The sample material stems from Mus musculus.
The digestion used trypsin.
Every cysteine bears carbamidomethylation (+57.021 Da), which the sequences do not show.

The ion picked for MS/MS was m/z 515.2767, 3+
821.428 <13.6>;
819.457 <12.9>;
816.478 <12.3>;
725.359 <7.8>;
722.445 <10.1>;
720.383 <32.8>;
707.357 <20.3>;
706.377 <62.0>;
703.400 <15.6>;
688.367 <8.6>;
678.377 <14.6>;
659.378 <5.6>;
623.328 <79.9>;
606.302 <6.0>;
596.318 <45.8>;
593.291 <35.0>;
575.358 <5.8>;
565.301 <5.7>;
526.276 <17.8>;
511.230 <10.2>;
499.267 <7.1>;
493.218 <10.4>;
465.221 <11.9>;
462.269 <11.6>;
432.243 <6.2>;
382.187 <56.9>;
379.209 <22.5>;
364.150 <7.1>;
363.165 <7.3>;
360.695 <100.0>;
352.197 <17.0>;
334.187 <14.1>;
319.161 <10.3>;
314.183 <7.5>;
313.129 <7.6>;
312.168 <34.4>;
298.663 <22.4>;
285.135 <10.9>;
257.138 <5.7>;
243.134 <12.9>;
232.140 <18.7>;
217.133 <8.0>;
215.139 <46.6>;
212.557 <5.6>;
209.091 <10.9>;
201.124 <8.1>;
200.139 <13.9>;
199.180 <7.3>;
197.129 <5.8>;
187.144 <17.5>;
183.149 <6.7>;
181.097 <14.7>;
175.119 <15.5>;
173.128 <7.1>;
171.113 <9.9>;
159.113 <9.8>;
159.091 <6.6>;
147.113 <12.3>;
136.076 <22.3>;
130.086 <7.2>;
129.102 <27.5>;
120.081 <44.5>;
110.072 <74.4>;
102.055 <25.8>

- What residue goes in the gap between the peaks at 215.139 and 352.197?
  A residue mass of 137.059, that of histidine (H), matches the observed gap of 137.058.

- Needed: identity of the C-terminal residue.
  V = valine.

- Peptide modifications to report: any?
  No, nothing to report.

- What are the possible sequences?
  - KTYAEILEPFHPV 99%

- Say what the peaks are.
  215.139 (y2); 352.197 (y3); 499.267 (y4); 596.318 (y5); 298.663 (y5++); 725.359 (y6); 593.291 (b5); 706.377 (b6); 819.457 (b7); 197.129 (y2-H2O); 334.187 (y3-H2O); 707.357 (y6-H2O); 688.367 (b6-H2O); 565.301 (a5); 678.377 (a6); 364.150 (int. YAE); 382.187 (int. PFH); 511.230 (int. EPFH); 102.055 (imm E); 110.072 (imm H); 120.081 (imm F); 136.076 (imm Y)

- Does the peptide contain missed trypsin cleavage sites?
  1 altogether: after K1.

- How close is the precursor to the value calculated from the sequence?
  Using the theoretical m/z of 515.2767, one obtains an error of 0.0 ppm.

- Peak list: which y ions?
  y2, y3, y4, y5 and y6.

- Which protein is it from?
  NADH dehydrogenase [ubiquinone] 1 subunit C2 (Ndufc2, Q9CQ54), residues 107 to 119.